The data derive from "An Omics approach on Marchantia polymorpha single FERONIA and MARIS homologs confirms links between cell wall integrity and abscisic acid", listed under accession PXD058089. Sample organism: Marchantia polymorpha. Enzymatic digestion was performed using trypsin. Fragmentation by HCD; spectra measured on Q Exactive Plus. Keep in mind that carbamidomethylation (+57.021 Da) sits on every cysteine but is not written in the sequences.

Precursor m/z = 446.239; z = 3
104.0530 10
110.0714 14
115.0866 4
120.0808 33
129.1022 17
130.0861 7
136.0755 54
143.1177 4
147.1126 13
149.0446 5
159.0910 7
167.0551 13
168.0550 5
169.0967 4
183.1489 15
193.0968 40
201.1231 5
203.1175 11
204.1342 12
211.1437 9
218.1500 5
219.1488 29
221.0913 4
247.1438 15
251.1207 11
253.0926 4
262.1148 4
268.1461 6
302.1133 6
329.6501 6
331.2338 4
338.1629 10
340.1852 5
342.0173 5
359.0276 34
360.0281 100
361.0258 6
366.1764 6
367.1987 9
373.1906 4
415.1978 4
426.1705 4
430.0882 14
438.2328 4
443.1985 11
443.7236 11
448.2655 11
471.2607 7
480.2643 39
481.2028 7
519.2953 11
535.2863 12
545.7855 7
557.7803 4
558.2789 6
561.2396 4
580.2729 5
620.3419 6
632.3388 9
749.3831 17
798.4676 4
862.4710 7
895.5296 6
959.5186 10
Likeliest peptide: VFMPLETPM(+15.99)KK (prob. 99%)
Modifications: oxidation on M9
Molecular formula: C61H101N13O16S2
Calculated mass: 1335.6931 Da
Matched intensity: 33%
Order taken from the database: V1-F2, P8-K10
Fragment ions:
  147.1126 y1 +K
  519.2953 y4 +PM(+15.99)K
  620.3419 y5 +T
  749.3831 y6 +E
  862.4710 y7 +L
  959.5186 y8 +P
  480.2643 y8++
  545.7855 y9++ +M
  247.1438 b2 +VF
  129.1022 y1-H2O
  130.0861 y1-NH3
  798.4676 y7-CH4SO
  895.5296 y8-CH4SO
  448.2655 y8-CH4SO++
  471.2607 y8-H2O++
  219.1488 a2
  340.1852 int. PLE
  373.1906 int. PM(+15.99)K
  104.0530 imm M
  120.0808 imm F